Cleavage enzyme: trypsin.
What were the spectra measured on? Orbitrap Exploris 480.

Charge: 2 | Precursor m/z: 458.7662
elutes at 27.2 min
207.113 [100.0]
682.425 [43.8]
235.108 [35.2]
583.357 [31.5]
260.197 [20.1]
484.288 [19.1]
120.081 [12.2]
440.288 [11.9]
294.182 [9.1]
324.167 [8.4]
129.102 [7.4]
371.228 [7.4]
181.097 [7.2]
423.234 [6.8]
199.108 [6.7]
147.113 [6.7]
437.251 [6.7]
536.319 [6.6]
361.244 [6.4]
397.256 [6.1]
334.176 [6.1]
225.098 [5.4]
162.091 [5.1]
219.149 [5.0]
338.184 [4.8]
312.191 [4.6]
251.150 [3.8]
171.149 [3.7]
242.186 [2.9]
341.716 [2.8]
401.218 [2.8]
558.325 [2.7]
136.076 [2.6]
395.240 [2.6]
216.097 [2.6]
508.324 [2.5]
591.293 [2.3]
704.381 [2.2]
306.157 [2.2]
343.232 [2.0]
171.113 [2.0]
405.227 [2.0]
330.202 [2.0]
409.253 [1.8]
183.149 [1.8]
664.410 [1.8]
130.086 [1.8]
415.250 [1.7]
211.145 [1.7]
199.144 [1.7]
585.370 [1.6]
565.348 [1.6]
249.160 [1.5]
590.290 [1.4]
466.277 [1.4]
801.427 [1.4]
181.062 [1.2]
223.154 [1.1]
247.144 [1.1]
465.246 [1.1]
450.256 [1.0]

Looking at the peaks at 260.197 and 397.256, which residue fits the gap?
A residue mass of 137.059, that of histidine (H), matches the observed gap of 137.059.

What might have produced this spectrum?
* SFVVSHLK | secure

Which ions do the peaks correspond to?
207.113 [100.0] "a2"
682.425 [43.8] "y6"
235.108 [35.2] "b2"
583.357 [31.5] "y5"
260.197 [20.1] "y2"
484.288 [19.1] "y4"
120.081 [12.2] "imm(F)"
440.288 [11.9] "?"
294.182 [9.1] "?"
324.167 [8.4] "VSH internal"
129.102 [7.4] "y1-H2O"
371.228 [7.4] "?"
181.097 [7.2] "?"
423.234 [6.8] "VVSH internal"
199.108 [6.7] "?"
147.113 [6.7] "y1"
437.251 [6.7] "VSHL internal"
536.319 [6.6] "?"
361.244 [6.4] "?"
397.256 [6.1] "y3"
334.176 [6.1] "b3"
225.098 [5.4] "SH internal"
162.091 [5.1] "?"
219.149 [5.0] "FV-CO internal"
338.184 [4.8] "SHL internal"
312.191 [4.6] "?"
251.150 [3.8] "HL internal"
171.149 [3.7] "VV-CO internal"
242.186 [2.9] "y2-H2O"
341.716 [2.8] "y6++"
401.218 [2.8] "?"
558.325 [2.7] "?"
136.076 [2.6] "?"
395.240 [2.6] "?"
216.097 [2.6] "?"
508.324 [2.5] "?"
591.293 [2.3] "?"
704.381 [2.2] "?"
306.157 [2.2] "VSH-H2O internal"
343.232 [2.0] "?"
171.113 [2.0] "?"
405.227 [2.0] "?"
330.202 [2.0] "?"
409.253 [1.8] "?"
183.149 [1.8] "?"
664.410 [1.8] "y6-H2O"
130.086 [1.8] "y1-NH3"
415.250 [1.7] "y7++"
211.145 [1.7] "?"
199.144 [1.7] "VV internal"
585.370 [1.6] "?"
565.348 [1.6] "y5-H2O"
249.160 [1.5] "?"
590.290 [1.4] "?"
466.277 [1.4] "y4-H2O"
801.427 [1.4] "?"
181.062 [1.2] "?"
223.154 [1.1] "HL-CO internal"
247.144 [1.1] "FV internal"
465.246 [1.1] "?"
450.256 [1.0] "p-NH3++"